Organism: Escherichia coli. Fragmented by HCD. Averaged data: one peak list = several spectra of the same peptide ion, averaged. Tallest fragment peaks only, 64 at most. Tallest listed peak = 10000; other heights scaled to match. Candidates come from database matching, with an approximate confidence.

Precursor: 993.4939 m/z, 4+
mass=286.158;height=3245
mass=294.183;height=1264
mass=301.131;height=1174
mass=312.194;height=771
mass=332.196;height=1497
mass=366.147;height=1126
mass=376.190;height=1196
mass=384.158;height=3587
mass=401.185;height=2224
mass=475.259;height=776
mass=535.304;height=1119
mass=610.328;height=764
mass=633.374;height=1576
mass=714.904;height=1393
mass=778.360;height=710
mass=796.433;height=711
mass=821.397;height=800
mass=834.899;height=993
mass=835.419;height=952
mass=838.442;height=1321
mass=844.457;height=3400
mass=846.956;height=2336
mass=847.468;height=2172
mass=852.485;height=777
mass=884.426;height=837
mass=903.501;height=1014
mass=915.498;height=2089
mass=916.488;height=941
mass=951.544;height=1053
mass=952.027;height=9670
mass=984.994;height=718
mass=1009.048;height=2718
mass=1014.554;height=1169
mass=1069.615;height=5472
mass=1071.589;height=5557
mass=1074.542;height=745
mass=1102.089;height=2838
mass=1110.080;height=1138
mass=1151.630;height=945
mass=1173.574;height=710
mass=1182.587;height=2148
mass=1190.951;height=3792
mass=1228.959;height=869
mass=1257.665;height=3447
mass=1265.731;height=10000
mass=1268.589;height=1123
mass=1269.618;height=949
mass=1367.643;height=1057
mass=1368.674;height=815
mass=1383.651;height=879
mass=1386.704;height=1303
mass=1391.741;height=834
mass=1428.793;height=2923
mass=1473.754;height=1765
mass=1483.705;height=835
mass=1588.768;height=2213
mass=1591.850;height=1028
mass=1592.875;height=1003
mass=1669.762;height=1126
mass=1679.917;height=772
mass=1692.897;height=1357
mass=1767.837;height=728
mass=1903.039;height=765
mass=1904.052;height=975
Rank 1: WVDPSFDQ[+0.9840]SKYDSIVWNPITYYPVPKPSTQVGQK (possible, 55%); else WVDPSFDQSKYDSIVWN[+0.9840]PITYYPVPKPSTQVGQK (unlikely, 35%)
Protein match: Uncharacterized lipoprotein YdcL (ydcL, P64451)
Position in protein: 55-88
Protein's organism: Escherichia coli
Annotation for the leading candidate: 286.158 is b2; 294.183 is int PVP; 301.131 is int WN; 312.194 is int PIT; 332.196 is y3; 401.185 is b3; 475.259 is int PITY; 535.304 is y10²⁺; 633.374 is y12²⁺; 714.904 is y13²⁺; 796.433 is y14²⁺; 838.442 is y15-NH3²⁺; 844.457 is y8; 846.956 is y15²⁺; 847.468 is y15²⁺ isotope; 903.501 is y16²⁺; 952.027 is y17²⁺; 1009.048 is y18²⁺; 1069.615 is y10; 1102.089 is y19²⁺; 1151.630 is y20²⁺; 1190.951 is y31³⁺; 1265.731 is y12; 1428.793 is y13; 1591.850 is y14; 1592.875 is y14 isotope; 1669.762 is b14; 1692.897 is y15; 1903.039 is y17; 1904.052 is y17 isotope